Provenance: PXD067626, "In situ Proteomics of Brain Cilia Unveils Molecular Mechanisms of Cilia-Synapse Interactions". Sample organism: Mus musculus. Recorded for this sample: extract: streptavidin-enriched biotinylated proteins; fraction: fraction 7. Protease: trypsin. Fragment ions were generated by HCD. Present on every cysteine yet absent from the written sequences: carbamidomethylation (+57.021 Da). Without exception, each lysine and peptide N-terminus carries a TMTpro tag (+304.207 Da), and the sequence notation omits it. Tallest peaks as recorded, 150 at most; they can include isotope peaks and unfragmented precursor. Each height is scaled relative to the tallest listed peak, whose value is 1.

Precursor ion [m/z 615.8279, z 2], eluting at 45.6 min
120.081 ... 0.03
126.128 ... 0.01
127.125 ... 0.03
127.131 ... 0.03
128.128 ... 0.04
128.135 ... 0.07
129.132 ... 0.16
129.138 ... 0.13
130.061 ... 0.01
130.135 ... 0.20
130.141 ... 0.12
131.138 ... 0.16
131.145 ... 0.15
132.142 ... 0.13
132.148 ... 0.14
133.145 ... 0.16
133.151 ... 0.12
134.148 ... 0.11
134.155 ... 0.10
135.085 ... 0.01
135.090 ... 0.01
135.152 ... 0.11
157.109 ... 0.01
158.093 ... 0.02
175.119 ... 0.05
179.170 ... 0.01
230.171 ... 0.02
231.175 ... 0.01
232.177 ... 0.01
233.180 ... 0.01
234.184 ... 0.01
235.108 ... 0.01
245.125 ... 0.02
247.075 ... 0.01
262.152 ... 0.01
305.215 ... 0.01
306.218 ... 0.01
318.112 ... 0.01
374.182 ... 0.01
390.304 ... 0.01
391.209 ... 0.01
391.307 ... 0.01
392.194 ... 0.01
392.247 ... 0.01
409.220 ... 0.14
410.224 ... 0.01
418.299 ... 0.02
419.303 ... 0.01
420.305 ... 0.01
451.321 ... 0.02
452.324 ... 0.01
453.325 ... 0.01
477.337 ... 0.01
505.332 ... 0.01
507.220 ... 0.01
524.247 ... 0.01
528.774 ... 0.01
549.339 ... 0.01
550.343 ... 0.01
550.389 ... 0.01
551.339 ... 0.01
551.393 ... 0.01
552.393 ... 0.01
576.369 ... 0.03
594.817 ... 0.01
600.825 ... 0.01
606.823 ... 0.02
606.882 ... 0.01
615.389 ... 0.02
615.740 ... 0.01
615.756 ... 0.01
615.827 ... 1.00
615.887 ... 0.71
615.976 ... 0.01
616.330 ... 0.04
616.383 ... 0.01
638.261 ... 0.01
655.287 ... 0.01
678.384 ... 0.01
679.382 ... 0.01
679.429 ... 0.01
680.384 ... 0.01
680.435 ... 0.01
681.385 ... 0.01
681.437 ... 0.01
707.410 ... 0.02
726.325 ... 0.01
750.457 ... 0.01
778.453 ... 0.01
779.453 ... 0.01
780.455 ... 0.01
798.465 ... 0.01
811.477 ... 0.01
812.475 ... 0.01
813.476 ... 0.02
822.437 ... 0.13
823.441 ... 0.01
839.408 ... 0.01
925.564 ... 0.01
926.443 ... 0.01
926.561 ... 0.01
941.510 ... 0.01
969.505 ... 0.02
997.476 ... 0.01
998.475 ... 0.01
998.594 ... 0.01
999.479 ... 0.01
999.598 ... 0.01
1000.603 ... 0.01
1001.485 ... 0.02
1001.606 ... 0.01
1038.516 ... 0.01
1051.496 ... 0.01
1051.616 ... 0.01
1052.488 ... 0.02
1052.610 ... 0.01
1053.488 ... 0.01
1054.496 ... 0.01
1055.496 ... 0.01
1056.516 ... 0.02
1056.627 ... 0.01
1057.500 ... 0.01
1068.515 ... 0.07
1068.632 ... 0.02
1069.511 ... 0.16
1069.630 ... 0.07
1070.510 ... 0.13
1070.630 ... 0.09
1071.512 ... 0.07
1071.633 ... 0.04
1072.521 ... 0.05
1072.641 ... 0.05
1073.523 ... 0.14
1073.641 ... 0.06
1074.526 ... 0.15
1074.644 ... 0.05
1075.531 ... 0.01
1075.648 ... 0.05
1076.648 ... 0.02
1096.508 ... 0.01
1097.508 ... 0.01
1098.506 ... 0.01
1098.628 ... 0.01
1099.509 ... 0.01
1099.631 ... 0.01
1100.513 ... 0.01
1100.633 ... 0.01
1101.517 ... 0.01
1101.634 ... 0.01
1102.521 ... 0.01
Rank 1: SLAMDFSR
Confidence in the match: very high, 99%
Mods: only the fixed ones
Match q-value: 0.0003
Protein: Microtubule-associated protein 1B (Map1b, P14873)
Position in protein: 1653-1660
Species: Mus musculus
Termini: one end was not made by the enzyme
Stretches of unproven order: none
Ions assigned: immonium F (120.081), tag reporter (126.128), tag reporter (127.125), tag reporter (127.131), tag reporter (128.128), tag reporter (128.135), tag reporter (129.132), tag reporter (129.138), tag reporter (130.135), tag reporter (130.141), tag reporter (131.138), tag reporter (131.145), tag reporter (132.142), tag reporter (132.148), tag reporter (133.145), tag reporter (133.151), tag reporter (134.148), tag reporter (134.155), tag reporter (135.152), y1-H2O (157.109), y1-NH3 (158.093), y1 (175.119), y2-NH3 (245.125), y2 (262.152), cleaved tag (305.215), cleaved tag 13C (306.218), int(AMD) (318.112), y3-H2O (391.209), y3-NH3 (392.194), b1 (392.247), y3 (409.220), y3 13C (410.224), a2 (477.337), b2 (505.332), y4-NH3 (507.220), y4 (524.247), b3 (576.369), p-H2O²⁺ (606.823), p²⁺ (615.827), p²⁺ 13C (616.330), y5-NH3 (638.261), y5 (655.287), b4 (707.410), y6 (726.325), b5 (822.437), b5 13C (823.441), y7 (839.408), a6 (941.510), b6 (969.505)